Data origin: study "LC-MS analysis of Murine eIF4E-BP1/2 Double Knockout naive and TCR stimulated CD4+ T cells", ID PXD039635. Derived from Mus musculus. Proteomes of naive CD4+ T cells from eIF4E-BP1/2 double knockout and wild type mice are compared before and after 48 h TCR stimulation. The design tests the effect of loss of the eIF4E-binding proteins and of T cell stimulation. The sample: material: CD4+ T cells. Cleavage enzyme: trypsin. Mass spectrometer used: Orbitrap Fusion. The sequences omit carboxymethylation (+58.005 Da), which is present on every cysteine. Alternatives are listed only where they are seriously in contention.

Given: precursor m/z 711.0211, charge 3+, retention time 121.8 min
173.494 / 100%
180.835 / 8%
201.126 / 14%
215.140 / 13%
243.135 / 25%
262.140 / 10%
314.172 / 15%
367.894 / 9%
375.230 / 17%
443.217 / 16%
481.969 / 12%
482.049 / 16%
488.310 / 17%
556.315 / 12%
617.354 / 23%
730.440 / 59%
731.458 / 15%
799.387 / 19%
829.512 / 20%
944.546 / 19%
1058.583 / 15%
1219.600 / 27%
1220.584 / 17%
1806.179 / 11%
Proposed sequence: IEAELQDICNDVLELLDK
Confidence in the match: almost certain
Competing matches: nothing close
Mass error: +0.6 ppm | Order not shown by the fragments: I1-E2, L5-D7, D17-K18
Fragment ions:
173.494 / 100% [unknown]
180.835 / 8% [unknown]
201.126 / 14% [unknown]
215.140 / 13% [a2]
243.135 / 25% [b2]
262.140 / 10% [y2]
314.172 / 15% [b3]
367.894 / 9% [unknown]
375.230 / 17% [y3]
443.217 / 16% [b4]
481.969 / 12% [unknown]
482.049 / 16% [unknown]
488.310 / 17% [y4]
556.315 / 12% [unknown]
617.354 / 23% [y5]
730.440 / 59% [y6]
731.458 / 15% [unknown]
799.387 / 19% [b7]
829.512 / 20% [y7]
944.546 / 19% [y8]
1058.583 / 15% [y9]
1219.600 / 27% [y10]
1220.584 / 17% [unknown]
1806.179 / 11% [unknown]